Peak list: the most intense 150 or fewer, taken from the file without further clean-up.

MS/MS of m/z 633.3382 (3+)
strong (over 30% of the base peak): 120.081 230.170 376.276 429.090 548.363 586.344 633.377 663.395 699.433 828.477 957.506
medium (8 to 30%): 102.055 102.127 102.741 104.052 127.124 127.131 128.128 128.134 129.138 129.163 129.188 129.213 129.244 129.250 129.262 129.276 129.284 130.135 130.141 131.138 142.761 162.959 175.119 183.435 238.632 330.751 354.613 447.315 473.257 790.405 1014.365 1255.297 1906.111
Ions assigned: 376.276 y1; 447.315 y2; 548.363 y3; 663.395 y4; 473.257 b2; 586.344 b3; 699.433 b4; 828.477 b5; 957.506 b6; 102.055 immonium E; 104.052 immonium M; 120.081 immonium F; 230.170 cleaved tag; 127.124 reporter ion; 127.131 reporter ion; 128.128 reporter ion; 128.134 reporter ion; 129.138 reporter ion; 130.135 reporter ion; 130.141 reporter ion; 131.138 reporter ion
Peptide: [TMT6plex]-NELLEEFMDTAK[TMT6plex] [very strong]
Modified residues: a TMT 6/10/11-plex tag on the N-terminus and a TMT 6/10/11-plex tag on K12
Molecular formula: C78[13C]8H138N16[15N]2O27S
Theoretical neutral mass: 1896.9909 Da
Share of listed intensity explained: 57%
Bond coverage: 9 of 11
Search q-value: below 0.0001
Measured neutral mass: 1896.993 Da
Order taken from the database: N1-E2, F7-M8

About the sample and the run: Source species: Rattus norvegicus. Sample conditions: strain: INS-1E; material: cell lysate; medium: Krebs-Ringer bicarbonate HEPES buffer; multiplexed conditions: high glucose 16.7 mM and low glucose 2.5 mM at 5, 30 and 60 min. The peptides come from proteins digested with trypsin. The mass spectrometer used for acquisition was LTQ Orbitrap Elite.